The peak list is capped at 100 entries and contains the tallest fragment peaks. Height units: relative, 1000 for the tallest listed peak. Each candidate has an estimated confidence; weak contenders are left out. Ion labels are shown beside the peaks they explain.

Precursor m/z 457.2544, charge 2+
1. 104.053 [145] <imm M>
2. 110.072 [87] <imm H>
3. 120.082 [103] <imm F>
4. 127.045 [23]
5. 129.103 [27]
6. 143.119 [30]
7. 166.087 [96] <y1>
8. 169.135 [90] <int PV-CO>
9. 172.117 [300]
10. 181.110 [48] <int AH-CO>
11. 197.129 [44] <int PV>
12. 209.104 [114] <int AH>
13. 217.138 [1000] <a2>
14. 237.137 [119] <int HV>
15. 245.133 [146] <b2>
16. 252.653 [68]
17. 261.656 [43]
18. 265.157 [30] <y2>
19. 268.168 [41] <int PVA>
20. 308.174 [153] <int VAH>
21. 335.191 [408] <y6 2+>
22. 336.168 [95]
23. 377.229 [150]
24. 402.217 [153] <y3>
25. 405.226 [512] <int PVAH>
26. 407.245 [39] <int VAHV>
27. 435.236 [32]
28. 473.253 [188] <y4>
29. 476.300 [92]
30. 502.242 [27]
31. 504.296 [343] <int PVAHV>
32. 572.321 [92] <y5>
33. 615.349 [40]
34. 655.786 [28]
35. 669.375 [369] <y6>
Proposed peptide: MLPVAHVF
Estimated confidence: 0.99
Other contenders: none close
Precursor error: +5.6 ppm
Share of listed intensity explained: 82%
Protein match: Chemotaxis protein CheA (SAMN02745219_02756, A0A1M6K131)
Residues: 395-402
Measured neutral mass: 912.494 Da
Order not shown by the fragments: M1-L2

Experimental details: The biological material was derived from Desulfofundulus sp. TPOSR. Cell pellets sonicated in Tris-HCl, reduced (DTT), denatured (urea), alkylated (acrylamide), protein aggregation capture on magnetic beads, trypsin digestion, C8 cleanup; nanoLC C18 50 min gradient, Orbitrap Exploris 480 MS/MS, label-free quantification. Conditions of this sample: strain: TPOSR (DSM 110707); genome: GCF_011393055.1; material: cells; treatment: lactate (20 mM) as electron donor; time: mid-exponential phase. The digestion used trypsin. Fragmentation was carried out by HCD, with Orbitrap Exploris 480 as the instrument.